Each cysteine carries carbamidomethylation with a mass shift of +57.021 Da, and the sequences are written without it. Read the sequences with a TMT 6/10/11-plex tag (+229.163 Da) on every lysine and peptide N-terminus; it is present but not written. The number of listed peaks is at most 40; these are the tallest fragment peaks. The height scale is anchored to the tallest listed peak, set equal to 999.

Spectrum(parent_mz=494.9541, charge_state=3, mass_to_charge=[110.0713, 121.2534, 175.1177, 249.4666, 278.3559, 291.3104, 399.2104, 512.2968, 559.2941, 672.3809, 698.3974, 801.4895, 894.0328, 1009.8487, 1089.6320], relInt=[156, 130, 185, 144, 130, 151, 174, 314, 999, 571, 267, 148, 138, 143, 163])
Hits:
1. EAEILSVLSHR (confidence 0.99)
Mods: only the fixed ones | Explained intensity: 70% | Bond coverage: 6 of 10 | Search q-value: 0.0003 | From protein: Mitogen-activated protein kinase kinase kinase 20 (MAP3K20, Q9NYL2) | Location: 53-63 | Measured neutral mass: 1481.840 Da | Stretches of unproven order: E1-E3, S6-V7, S9-H10
Peaks accounted for:
  559.29 b3
  672.38 b4
  512.30 y4
  698.40 y6
  175.12 y1
  399.21 y3
  110.07 H immonium

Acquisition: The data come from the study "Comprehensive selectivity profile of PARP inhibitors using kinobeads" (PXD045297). Taxon: Homo sapiens. Sample details: material: lysate mix of HEK293, K-562, HepG2 cells and placenta; method: kinobeads pull-down, TMT labelled. The digest was prepared with trypsin.